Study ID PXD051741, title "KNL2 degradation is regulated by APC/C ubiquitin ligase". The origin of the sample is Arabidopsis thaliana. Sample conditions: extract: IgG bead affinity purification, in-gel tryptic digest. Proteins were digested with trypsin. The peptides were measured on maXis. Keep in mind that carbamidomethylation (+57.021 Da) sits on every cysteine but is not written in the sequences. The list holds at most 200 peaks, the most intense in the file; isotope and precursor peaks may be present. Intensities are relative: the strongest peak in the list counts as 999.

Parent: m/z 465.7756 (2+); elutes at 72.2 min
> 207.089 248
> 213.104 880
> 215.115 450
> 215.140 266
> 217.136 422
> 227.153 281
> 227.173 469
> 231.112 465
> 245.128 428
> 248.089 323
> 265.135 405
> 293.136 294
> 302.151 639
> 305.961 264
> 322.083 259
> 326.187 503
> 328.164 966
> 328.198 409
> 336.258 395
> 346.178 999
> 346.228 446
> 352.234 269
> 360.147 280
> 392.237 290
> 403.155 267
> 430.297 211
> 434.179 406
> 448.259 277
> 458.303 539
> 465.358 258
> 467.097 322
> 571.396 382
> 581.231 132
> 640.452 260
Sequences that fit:
1. MLDIARVI	possible, 60%
Explained peaks: a2 217.14, b2 245.13, y4 458.30, y5 571.40